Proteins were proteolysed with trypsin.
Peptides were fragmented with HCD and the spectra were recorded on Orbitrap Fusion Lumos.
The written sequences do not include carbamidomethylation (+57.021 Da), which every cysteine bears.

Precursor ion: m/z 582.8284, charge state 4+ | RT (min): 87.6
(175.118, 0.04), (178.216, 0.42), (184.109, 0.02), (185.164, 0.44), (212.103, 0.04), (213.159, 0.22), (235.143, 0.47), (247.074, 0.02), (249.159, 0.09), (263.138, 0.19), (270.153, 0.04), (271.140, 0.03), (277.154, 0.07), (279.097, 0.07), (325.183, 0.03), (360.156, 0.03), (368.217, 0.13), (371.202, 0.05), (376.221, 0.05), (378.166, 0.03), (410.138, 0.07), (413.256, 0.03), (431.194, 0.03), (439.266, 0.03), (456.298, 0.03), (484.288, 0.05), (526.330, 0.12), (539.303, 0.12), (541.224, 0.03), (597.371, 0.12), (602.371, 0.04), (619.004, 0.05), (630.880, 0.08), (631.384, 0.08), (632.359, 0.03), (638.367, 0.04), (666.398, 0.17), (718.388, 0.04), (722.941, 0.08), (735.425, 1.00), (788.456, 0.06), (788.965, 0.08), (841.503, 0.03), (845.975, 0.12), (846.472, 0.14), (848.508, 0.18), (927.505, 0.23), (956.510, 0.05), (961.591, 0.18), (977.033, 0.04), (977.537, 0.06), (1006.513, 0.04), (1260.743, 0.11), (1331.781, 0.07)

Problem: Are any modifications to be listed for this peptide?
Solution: Yes. On the peptide: a diglycine remnant of ubiquitin on K11.

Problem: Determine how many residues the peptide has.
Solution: It has 19 residues.

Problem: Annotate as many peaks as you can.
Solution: [(175.12, "y1+"), (539.30, "y4+"), (270.15, "y4++"), (735.43, "y6+"), (368.22, "y6++"), (848.51, "y7+"), (961.59, "y8+"), (602.37, "y9++"), (1260.74, "y10+"), (630.88, "y10++"), (1331.78, "y11+"), (666.40, "y11++"), (722.94, "y12++"), (788.46, "y13++"), (927.51, "y15++"), (977.03, "y16++"), (213.16, "b2+"), (376.22, "b3+"), (845.98, "b14++"), (718.39, "y6-NH3+"), (185.16, "a2+"), (235.14, "internal YV-CO"), (247.07, "internal DM"), (249.16, "internal LY-CO"), (263.14, "internal YV"), (277.15, "internal LY"), (279.10, "internal YD"), (360.16, "internal DML"), (371.20, "internal AGK[GG]"), (378.17, "internal VYD"), (410.14, "internal YDM"), (431.19, "internal DMLA"), (484.29, "internal LAGK[GG]"), (526.33, "internal GK[GG]LI"), (541.22, "internal YVYD"), (631.38, "y10++ isotope"), (788.97, "y13++ isotope"), (846.47, "b14++ isotope"), (977.54, "y16++ isotope")]

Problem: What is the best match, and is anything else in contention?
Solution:
* VLYVYDMLAGK[GG]LIPVHQVR - high

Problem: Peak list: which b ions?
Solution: b2, b3 and b14.